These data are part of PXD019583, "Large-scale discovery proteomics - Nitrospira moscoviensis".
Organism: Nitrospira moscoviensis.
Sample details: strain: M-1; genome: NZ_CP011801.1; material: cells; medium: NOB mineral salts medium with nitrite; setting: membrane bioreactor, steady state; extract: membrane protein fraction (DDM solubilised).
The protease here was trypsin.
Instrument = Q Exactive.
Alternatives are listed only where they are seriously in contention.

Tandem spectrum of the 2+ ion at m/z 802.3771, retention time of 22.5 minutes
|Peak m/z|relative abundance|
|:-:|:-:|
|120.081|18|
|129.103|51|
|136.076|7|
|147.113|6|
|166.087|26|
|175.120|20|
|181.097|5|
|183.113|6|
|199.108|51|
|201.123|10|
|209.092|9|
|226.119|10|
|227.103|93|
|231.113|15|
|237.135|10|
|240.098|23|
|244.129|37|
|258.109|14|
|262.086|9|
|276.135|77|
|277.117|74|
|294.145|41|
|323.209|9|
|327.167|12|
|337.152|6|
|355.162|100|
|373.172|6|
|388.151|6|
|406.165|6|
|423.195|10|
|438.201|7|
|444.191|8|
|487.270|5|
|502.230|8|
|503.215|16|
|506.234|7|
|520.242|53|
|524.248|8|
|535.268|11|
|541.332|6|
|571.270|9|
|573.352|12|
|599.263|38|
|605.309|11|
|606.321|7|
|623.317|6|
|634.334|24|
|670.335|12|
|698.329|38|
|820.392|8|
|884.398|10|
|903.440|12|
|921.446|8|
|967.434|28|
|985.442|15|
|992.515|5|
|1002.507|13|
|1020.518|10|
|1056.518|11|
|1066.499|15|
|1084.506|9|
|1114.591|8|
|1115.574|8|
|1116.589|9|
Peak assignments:
imm(F)	120.081
y_1	166.087
b_2	262.086
y_2-H2O	276.135
y_2-NH3	277.117
y_2	294.145
internal PEQ-H2O	337.152
internal PEQ	355.162
y_3-NH3	406.165
b_4-H2O	444.191
y_4-H2O	502.230
y_4-NH3	503.215
y_4	520.242
a_5	571.270
b_5	599.263
b_6-CH4SO	634.334
a_6	670.335
b_6	698.329
b_8-CH4SO	820.392
b_8	884.398
b_9-CH4SO	921.446
b_9-H2O	967.434
b_9	985.442
b_10-CH4SO	1020.518
a_10	1056.518
b_10-H2O	1066.499
b_10	1084.506
Sequence: M(+15.99)NTVHVGETVPEQF
Est. probability: 0.99
Lower-ranked matches: none close
Modified residues: oxidation on M1 | Calculated monoisotopic mass: 1602.7348 Da | Precursor error: +3.0 ppm | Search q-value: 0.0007 | Protein match: Bacterioferritin (bfrB, A0A0K2G8K8) | Specificity: one end was not made by the enzyme | Residues whose order the peaks leave open: M1-N2, T3-H5, G7-E8, P11-E12